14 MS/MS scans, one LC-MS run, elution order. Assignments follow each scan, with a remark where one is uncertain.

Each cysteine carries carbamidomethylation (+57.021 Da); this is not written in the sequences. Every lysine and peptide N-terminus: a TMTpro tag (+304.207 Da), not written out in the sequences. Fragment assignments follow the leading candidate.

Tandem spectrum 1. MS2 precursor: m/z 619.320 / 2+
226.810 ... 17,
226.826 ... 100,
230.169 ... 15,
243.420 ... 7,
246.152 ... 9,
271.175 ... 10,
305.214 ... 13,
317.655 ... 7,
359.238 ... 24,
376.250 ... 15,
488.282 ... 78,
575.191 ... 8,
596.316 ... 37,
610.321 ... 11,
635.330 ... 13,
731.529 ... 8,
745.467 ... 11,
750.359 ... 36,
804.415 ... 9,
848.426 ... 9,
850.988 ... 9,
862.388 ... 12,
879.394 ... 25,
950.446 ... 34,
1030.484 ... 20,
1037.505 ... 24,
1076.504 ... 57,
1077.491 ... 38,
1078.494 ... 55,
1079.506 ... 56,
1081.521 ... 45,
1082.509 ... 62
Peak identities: 359.238 [y3] | 488.282 [y4] | 862.388 [y8] | 376.250 [b1] | 635.330 [b4] | 750.359 [b5] | 879.394 [b6] | 271.175 [y2-NH3] | 305.214 [whole tag]
Peptide candidates:
1. AS(fo)GSDEAIR [uncertain]
2. ASGS(fo)DEAIR [uncertain]
These differ only in where the modification sits.

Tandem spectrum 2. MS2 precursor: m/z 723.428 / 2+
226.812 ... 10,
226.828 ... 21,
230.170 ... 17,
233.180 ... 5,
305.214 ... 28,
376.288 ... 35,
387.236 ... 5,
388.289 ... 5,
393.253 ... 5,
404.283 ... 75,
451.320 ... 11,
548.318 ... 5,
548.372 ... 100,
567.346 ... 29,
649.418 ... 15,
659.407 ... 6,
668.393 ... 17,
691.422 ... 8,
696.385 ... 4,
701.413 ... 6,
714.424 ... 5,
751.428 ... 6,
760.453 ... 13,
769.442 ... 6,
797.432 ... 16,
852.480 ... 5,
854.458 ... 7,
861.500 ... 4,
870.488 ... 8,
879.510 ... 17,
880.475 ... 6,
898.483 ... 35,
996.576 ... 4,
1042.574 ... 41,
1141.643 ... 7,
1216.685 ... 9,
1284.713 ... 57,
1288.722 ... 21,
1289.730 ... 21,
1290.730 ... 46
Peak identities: 451.320 [y1] | 548.372 [y2] | 879.510 [y5] | 1042.574 [y6] | 404.283 [b1] | 567.346 [b2] | 668.393 [b3] | 769.442 [b4] | 898.483 [b5] | 659.407 [y3-H2O] | 760.453 [y4-H2O] | 861.500 [y5-H2O] | 751.428 [b4-H2O] | 880.475 [b5-H2O] | 376.288 [a1] | 870.488 [a5] | 714.424 [precursor-H2O 2+] | 305.214 [whole tag]
Peptide candidates:
1. VYTTT(fo)PK [uncertain]
2. VYTT(fo)TPK [outside chance]
These differ only in where the modification sits.

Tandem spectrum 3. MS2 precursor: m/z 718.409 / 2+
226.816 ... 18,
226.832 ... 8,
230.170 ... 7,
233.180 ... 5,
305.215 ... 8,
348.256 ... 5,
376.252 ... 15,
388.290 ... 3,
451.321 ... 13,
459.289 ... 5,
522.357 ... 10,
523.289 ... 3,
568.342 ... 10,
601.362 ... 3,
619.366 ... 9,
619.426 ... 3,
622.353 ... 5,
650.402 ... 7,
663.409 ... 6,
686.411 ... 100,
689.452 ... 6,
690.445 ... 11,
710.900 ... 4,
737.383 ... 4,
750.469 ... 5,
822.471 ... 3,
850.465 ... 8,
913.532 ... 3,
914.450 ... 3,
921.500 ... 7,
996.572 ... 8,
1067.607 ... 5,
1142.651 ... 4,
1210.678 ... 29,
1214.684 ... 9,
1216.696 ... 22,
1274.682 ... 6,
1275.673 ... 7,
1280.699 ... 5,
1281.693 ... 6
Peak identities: 451.321 [y1] | 522.357 [y2] | 750.469 [y4] | 913.532 [y5] | 376.252 [b1] | 523.289 [b2] | 996.572 [y6-CH4SO] | 459.289 [b2-CH4SO] | 622.353 [b3-CH4SO] | 737.383 [b4-CH4SO] | 850.465 [b5-CH4SO] | 921.500 [b6-CH4SO] | 348.256 [a1] | 686.411 [precursor-CH4SO 2+] | 305.215 [whole tag]
Peptide candidates:
1. AM(ox)YS(fo)IAK [uncertain]

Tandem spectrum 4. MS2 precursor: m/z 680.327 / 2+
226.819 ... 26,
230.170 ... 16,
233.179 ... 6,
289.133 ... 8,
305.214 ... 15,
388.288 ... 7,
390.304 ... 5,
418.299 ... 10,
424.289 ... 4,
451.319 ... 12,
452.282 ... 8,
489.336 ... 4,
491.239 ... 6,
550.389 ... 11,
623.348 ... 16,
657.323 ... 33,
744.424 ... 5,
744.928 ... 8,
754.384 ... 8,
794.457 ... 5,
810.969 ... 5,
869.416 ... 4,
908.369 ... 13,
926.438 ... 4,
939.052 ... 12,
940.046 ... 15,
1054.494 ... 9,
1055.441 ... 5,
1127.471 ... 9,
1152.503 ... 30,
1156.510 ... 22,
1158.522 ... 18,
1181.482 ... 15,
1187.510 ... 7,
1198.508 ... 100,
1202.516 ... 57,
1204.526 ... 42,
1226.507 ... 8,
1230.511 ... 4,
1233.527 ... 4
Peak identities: 491.239 [y4] | 908.369 [y8] | 452.282 [b1] | 623.348 [b3] | 754.384 [b4] | 869.416 [b5] | 926.438 [b6] | 1054.494 [b7] | 289.133 [y2-NH3] | 424.289 [a1] | 305.214 [whole tag]
Peptide candidates:
1. FGNMS(fo)GQMR [uncertain]

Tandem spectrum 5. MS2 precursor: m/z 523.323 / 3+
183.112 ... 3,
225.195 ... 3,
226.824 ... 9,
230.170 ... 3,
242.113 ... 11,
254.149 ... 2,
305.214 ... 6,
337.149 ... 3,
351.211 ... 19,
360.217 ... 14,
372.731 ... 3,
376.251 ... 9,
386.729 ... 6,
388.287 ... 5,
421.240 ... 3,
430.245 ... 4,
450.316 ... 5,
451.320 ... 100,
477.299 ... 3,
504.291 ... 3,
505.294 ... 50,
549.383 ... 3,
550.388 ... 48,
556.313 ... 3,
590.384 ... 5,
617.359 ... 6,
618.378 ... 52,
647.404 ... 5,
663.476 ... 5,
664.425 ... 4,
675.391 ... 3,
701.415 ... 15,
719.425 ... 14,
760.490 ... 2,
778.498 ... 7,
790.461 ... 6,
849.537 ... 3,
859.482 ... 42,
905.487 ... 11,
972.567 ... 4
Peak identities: 451.320 [y1] | 550.388 [y2] | 663.476 [y3] | 778.498 [y4] | 849.537 [y5] | 376.251 [b1] | 505.294 [b2] | 618.378 [b3] | 719.425 [b4] | 790.461 [b5] | 905.487 [b6] | 760.490 [y4-H2O] | 701.415 [b4-H2O] | 477.299 [a2] | 590.384 [a3] | 305.214 [whole tag]
Peptide candidates:
1. AEITAS(fo)LVK [probable]

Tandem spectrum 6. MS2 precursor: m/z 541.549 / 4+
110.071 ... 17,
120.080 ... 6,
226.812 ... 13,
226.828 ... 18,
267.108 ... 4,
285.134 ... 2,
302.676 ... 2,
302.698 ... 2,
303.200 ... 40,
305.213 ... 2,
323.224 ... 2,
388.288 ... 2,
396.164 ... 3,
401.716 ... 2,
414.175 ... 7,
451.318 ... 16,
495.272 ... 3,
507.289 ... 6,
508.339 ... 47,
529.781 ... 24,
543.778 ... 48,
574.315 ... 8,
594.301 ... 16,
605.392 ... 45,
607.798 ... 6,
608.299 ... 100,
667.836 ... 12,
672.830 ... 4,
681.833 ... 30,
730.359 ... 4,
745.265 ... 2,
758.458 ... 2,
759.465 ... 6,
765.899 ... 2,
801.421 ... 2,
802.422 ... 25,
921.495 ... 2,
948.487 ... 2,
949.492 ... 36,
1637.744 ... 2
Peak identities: 451.318 [y1] | 508.339 [y2] | 605.392 [y3] | 303.200 [y3 2+] | 574.315 [b3] | 802.422 [b5] | 949.492 [b6] | 543.778 [b7 2+] | 608.299 [b8 2+] | 681.833 [b9 2+] | 730.359 [b10 2+] | 672.830 [b9-H2O 2+] | 921.495 [a6] | 267.108 [internal-HE] | 285.134 [internal-FH] | 396.164 [internal-FHE-H2O] | 414.175 [internal-FHE] | 110.071 [H immonium] | 120.080 [F immonium] | 305.213 [whole tag]
Peptide candidates:
1. Q(-nh3)SALDFHEFPVPGK [favoured]

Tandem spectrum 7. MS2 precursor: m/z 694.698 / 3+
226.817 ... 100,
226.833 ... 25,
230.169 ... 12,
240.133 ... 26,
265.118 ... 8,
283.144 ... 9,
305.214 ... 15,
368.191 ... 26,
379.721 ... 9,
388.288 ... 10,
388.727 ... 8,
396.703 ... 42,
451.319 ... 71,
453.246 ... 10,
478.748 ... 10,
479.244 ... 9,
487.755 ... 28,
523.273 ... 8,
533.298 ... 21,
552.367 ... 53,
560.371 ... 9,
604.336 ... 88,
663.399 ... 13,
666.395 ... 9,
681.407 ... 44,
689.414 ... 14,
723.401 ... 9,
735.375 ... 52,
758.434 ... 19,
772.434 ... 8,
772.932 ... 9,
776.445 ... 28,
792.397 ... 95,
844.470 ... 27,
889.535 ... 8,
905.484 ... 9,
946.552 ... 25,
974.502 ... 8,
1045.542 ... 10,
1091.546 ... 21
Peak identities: 451.319 [y1] | 552.367 [y2] | 681.407 [y3] | 844.470 [y4] | 533.298 [b3] | 604.336 [b4] | 735.375 [b5] | 792.397 [b6] | 905.484 [b7] | 1091.546 [b9] | 663.399 [y3-H2O] | 1045.542 [y6-NH3] | 305.214 [whole tag]
Peptide candidates:
1. GGNAMGLS(fo)AFYETK [favoured]

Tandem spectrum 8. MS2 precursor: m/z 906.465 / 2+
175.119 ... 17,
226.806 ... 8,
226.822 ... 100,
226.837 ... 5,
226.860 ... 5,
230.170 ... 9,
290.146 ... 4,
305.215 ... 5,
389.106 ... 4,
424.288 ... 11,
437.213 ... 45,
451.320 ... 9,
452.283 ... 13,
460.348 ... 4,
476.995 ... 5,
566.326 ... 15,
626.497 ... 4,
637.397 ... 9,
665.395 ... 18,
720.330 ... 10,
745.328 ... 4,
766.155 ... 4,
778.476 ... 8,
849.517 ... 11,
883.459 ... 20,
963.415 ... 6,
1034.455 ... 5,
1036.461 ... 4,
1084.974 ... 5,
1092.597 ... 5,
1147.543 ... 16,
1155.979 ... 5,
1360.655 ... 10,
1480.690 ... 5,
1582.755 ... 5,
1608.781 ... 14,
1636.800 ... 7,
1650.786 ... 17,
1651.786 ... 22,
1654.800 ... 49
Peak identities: 175.119 [y1] | 290.146 [y2] | 437.213 [y3] | 720.330 [y6] | 963.415 [y8] | 1034.455 [y9] | 1147.543 [y10] | 1360.655 [y12] | 452.283 [b1] | 566.326 [b2] | 665.395 [b3] | 778.476 [b4] | 849.517 [b5] | 1092.597 [b7] | 424.288 [a1] | 637.397 [a3] | 305.215 [whole tag]
Peptide candidates:
1. FNVLAS(fo)QPADFDR [probable]

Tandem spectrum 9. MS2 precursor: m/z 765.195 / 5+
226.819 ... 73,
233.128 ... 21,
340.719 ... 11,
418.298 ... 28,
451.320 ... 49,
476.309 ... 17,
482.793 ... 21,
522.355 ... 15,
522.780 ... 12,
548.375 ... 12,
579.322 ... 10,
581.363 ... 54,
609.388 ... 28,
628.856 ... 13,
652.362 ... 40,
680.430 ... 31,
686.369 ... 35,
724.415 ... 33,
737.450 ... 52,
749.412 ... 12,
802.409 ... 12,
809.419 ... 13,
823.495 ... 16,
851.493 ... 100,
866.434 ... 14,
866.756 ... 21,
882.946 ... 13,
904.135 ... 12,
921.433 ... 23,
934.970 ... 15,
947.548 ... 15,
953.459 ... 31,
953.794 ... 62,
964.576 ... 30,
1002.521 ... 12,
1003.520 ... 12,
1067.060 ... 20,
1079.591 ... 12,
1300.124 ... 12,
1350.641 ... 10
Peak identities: no assignments
Peptide candidates: unknown

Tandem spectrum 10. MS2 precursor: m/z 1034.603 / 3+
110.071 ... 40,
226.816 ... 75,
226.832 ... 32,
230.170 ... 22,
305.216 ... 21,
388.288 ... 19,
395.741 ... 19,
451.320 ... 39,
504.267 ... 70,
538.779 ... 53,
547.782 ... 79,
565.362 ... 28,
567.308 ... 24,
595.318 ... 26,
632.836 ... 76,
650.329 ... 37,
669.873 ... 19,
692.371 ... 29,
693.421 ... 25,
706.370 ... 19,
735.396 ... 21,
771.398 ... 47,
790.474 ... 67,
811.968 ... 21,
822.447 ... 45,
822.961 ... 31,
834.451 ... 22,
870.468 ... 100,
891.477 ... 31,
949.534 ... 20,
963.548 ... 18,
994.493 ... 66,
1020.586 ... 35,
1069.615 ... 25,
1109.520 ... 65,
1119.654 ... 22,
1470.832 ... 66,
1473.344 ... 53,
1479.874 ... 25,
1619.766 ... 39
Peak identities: 451.320 [y1] | 565.362 [y3] | 693.421 [y4] | 822.961 [b10 2+] | 963.548 [b13 2+] | 1069.615 [b15 2+] | 305.216 [whole tag]
Peptide candidates:
1. GAVETAEKLDAPLIVVATQGGK and a sodium ion in place of a proton (+21.982 Da), position not fixed by the fragments [uncertain]

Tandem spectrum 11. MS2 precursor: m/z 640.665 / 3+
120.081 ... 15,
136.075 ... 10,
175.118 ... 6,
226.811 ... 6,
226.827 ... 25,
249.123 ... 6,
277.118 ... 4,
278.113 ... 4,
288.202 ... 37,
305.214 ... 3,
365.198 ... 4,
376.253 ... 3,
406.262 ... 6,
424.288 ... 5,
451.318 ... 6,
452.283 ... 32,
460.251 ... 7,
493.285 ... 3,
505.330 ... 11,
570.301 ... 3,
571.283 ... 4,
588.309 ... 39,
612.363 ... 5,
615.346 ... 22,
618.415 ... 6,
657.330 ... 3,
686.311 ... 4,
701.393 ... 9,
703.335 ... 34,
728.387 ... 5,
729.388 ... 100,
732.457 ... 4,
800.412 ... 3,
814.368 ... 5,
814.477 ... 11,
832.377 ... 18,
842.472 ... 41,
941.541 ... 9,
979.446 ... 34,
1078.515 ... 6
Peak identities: 175.118 [y1] | 288.202 [y2] | 460.251 [y4] | 588.309 [y5] | 703.335 [y6] | 832.377 [y7] | 979.446 [y8] | 1078.515 [y9] | 452.283 [b1] | 615.346 [b2] | 729.388 [b3] | 842.472 [b4] | 941.541 [b5] | 570.301 [y5-H2O] | 571.283 [y5-NH3] | 686.311 [y6-NH3] | 814.368 [y7-H2O] | 424.288 [a1] | 701.393 [a3] | 814.477 [a4] | 249.123 [internal-FE-CO] | 277.118 [internal-FE] | 278.113 [internal-YN] | 120.081 [F immonium] | 136.075 [Y immonium] | 305.214 [whole tag]
Peptide candidates:
1. FYNLVFEN(deam)QGDLR [secure]

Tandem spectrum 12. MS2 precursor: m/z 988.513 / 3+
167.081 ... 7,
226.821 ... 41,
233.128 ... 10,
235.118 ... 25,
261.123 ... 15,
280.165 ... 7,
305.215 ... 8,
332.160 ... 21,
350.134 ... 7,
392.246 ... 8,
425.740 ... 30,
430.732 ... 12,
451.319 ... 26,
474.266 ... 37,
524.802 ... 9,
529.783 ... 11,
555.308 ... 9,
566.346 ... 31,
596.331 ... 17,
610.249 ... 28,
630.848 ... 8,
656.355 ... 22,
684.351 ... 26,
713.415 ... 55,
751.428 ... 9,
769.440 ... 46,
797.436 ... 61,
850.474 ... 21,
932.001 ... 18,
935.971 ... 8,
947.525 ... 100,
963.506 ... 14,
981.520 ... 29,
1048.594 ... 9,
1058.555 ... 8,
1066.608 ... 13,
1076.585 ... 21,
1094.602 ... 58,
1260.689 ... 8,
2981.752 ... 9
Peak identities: 451.319 [y1] | 566.346 [y2] | 713.415 [y3] | 850.474 [y4] | 425.740 [y4 2+] | 947.525 [y5] | 474.266 [y5 2+] | 1260.689 [y8] | 630.848 [y8 2+] | 392.246 [b1] | 555.308 [b2] | 656.355 [b3] | 769.440 [b4] | 981.520 [b6] | 1094.602 [b7] | 1058.555 [y6-H2O] | 529.783 [y6-H2O 2+] | 751.428 [b4-H2O] | 963.506 [b6-H2O] | 1066.608 [a7] | 233.128 [internal-PY-CO] | 235.118 [internal-PH] | 261.123 [internal-PY] | 332.160 [internal-PYA] | 350.134 [internal-AYD] | 610.249 [internal-PYAYD] | 305.215 [whole tag]
Peptide candidates:
1. SYTLPS(fo)LPYAYDALEPHFDK [probable]

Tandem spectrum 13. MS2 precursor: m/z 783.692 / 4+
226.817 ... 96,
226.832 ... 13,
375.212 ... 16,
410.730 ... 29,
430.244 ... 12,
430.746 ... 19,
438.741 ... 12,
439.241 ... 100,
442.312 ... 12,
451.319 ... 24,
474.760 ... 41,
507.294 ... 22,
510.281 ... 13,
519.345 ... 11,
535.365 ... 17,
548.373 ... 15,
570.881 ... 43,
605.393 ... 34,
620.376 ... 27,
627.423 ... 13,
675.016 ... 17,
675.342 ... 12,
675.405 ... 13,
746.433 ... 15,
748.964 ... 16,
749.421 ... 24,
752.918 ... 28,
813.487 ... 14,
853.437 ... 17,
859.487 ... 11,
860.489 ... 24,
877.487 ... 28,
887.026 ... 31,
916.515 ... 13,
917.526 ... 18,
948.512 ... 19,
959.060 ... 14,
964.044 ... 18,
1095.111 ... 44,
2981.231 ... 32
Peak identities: 451.319 [y1] | 442.312 [y2 2+] | 535.365 [y4 2+] | 570.881 [y5 2+] | 627.423 [y6 2+] | 748.964 [y8 2+] | 813.487 [y9 2+] | 887.026 [y10 2+]
Peptide candidates:
1. SM(ox)IEAGAAAVHFEDQLASVKK selected as M+1 [probable]

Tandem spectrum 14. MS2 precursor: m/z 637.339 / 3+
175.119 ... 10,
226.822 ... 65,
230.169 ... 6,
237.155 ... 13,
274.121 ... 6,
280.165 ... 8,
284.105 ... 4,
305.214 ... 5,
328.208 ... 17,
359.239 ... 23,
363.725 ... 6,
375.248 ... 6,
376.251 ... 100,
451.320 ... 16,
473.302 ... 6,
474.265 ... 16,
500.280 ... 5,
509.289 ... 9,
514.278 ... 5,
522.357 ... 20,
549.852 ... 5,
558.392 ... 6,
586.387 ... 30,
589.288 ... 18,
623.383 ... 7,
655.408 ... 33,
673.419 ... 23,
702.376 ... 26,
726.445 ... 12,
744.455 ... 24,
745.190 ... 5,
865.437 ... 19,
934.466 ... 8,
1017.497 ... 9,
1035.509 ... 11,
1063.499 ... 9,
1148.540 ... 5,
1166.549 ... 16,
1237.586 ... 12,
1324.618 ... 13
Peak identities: 175.119 [y1] | 359.239 [y3] | 474.265 [y4] | 589.288 [y5] | 702.376 [y6] | 865.437 [y7] | 934.466 [y8] | 1035.509 [y9] | 1166.549 [y10] | 1237.586 [y11] | 1324.618 [y12] | 376.251 [b1] | 473.302 [b2] | 586.387 [b3] | 673.419 [b4] | 744.455 [b5] | 1017.497 [y9-H2O] | 1148.540 [y10-H2O] | 655.408 [b4-H2O] | 726.445 [b5-H2O] | 558.392 [a3] | 305.214 [whole tag]
Peptide candidates:
1. APISAMTS(-h2o)YIDDALR [favoured]
2. APISAMT(-h2o)SYIDDALR [outside chance]
These differ only in where the modification sits.

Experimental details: Digest: trypsin. Spectra were acquired on Orbitrap Fusion Lumos.